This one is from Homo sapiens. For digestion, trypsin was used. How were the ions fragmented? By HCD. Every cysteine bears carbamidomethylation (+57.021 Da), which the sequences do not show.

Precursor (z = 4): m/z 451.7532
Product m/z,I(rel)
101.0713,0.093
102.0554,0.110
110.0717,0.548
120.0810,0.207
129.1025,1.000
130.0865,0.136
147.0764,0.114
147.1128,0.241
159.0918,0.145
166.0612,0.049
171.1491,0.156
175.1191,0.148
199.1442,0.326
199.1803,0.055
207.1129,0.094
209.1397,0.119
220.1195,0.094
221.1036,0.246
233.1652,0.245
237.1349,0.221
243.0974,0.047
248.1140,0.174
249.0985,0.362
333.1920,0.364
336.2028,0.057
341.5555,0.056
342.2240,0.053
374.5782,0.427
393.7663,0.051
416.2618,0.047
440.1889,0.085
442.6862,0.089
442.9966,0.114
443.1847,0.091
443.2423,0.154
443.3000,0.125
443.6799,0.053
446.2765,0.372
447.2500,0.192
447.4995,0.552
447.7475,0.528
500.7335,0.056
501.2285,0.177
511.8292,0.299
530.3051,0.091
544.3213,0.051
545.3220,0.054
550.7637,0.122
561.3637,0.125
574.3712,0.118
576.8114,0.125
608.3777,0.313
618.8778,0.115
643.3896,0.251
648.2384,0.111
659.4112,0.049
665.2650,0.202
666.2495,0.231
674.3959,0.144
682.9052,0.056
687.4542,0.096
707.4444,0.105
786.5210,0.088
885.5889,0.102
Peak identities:
- y1, 147.11
- y2, 333.19
- y3, 446.28
- y4, 574.37
- y5, 687.45
- y6, 786.52
- y6++, 393.77
- y7, 885.59
- y7++, 443.30
- y8++, 511.83
- y8+++, 341.56
- y9++, 561.36
- y9+++, 374.58
- y10++, 618.88
- y11++, 682.91
- b4, 440.19
- y1-H2O, 129.10
- y1-NH3, 130.09
- y11-NH3++, 674.40
- b2-H2O, 248.11
- b2-NH3, 249.10
- b6-H2O, 665.27
- b6-NH3, 666.25
- b9-H2O++, 500.73
- b9-NH3++, 501.23
- b10-NH3++, 550.76
- a1, 101.07
- parent-H2O++++, 447.25
- parent-NH3++++, 447.50
- int. VV-CO, 171.15
- int. VV, 199.14
- int. VH-CO, 209.14
- int. VH, 237.13
- int. VHV, 336.20
- Imm-H, 110.07
- Imm-W, 159.09
- parent-NH3++++ isotope, 447.75
Top candidate: QHSSQDVHVVLKLWK
Confidence in the match: almost certain
Formula: C82H130N24O22
Calculated monoisotopic mass: 1802.9792 Da
Precursor mass error: +2.5 ppm
Cleavages seen: 11 of 14
Protein: NSFL1 cofactor p47 (NSFL1C, Q9UNZ2)
Measured neutral mass: 1802.984 Da
Residues the ladder does not order: Q1-S4